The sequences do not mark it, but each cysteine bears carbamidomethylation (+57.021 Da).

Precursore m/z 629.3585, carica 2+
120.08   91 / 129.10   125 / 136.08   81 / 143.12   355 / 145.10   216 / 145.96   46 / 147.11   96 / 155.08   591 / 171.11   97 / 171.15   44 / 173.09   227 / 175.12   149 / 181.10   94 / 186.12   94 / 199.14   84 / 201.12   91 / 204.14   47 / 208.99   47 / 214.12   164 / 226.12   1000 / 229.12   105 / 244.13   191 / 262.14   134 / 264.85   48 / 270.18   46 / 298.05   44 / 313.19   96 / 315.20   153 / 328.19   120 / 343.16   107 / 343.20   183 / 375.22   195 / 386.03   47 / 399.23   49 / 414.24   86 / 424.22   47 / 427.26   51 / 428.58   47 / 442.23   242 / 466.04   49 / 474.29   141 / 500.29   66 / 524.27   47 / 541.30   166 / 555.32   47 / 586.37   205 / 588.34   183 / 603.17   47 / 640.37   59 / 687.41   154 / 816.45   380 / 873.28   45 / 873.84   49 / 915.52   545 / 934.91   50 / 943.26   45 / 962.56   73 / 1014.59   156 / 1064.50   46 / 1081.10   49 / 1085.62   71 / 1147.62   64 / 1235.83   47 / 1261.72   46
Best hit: ATAVVEVNVLDK [very strong, 99%]
Mods: none
Elemental formula: C55H96N14O19
Error: +3.8 ppm
Bonds covered: 10 of 11
Precursor neutral mass: 1256.702 Da
Ion assignments:
147.11  y1
262.14  y2
375.22  y3
474.29  y4
588.34  y5
687.41  y6
816.45  y7
915.52  y8
1014.59  y9
1085.62  y10
173.09  b2
244.13  b3
343.20  b4
129.10  y1-H2O
155.08  b2-H2O
226.12  b3-H2O
145.10  a2
315.20  a4
143.12  internal AV-CO
171.11  internal AV
171.15  internal VV-CO
186.12  internal VN-CO
199.14  internal VV
201.12  internal VE-CO
214.12  internal VN
229.12  internal VE
270.18  internal AVV
313.19  internal VNV
328.19  internal VVE
343.16  internal EVN
399.23  internal AVVE
427.26  internal VVEV
442.23  internal VEVN

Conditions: Material from Homo sapiens was analysed. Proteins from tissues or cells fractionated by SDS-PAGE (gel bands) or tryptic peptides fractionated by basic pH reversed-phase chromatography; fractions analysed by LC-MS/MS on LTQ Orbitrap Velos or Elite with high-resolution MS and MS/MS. Sample details: clinical group: histologically normal; time: adult; material: heart; extract: basic reversed-phase peptide fractionation; method: basic reversed-phase fractionation, LTQ Orbitrap Elite; fraction: 03. Protease for the digest: trypsin. The data were collected using HCD fragmentation.